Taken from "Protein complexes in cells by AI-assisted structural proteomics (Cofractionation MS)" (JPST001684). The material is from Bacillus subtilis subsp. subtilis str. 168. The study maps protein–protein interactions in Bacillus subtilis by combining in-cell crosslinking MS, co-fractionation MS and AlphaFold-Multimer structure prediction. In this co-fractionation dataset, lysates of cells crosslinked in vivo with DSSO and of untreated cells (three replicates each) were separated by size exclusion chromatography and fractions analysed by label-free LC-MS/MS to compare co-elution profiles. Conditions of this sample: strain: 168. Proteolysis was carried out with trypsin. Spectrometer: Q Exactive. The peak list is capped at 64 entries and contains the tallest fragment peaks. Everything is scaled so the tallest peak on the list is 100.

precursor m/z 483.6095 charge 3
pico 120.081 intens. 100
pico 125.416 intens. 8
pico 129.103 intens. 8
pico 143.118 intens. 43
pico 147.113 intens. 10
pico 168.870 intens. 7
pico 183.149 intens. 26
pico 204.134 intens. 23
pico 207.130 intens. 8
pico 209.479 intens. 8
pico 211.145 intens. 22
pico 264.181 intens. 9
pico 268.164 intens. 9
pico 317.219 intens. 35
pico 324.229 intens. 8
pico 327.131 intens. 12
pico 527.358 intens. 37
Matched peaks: 147.113 = y1 +K | 204.134 = y2 +G | 317.219 = y3 +L | 527.358 = y5 +PI | 264.181 = y5++ | 129.103 = y1-H2O | 143.118 = a2 | 183.149 = internal IP-CO | 211.145 = internal IP | 324.229 = internal IPI | 120.081 = immonium F
Top hit: GIENTFFIPILGK
Chance of being right: 0.90
Molecular formula: C70H109N15O18; Error: -0.6 ppm; Share of listed intensity explained: 86%; Backbone bonds with an ion: 4 of 12; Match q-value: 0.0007; Organism: Bacillus subtilis; Measured neutral mass: 1447.807 Da; Order not fixed by the main ion series: G1-I8, P9-I10